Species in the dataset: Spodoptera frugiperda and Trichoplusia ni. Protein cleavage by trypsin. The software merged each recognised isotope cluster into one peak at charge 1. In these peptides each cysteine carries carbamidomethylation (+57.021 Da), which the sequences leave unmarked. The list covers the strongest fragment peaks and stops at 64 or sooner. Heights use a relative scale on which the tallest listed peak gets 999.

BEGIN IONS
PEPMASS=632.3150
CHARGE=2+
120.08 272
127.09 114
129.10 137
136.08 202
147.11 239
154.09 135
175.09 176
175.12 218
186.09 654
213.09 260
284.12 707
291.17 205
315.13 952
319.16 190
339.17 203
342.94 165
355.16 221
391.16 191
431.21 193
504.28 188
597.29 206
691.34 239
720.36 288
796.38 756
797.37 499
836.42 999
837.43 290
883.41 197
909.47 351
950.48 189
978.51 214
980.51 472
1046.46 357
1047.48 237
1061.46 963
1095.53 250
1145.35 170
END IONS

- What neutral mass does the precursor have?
  1262.615 Da; that is (m/z − 1.00728) times 2.

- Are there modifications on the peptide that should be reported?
  Yes; deamidation on N7.

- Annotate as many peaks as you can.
  147.11 (y1 +K), 291.17 (y3 +GS), 796.38 (y8), 909.47 (y9 +L), 980.51 (y10 +A), 1095.53 (y11 +D), 284.12 (b3 +APD), 355.16 (b4 +A), 129.10 (y1-H2O), 136.08 (imm Y)

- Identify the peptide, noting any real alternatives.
  APDALYN[+0.9840]GGLGSK
ID confidence: high, 90%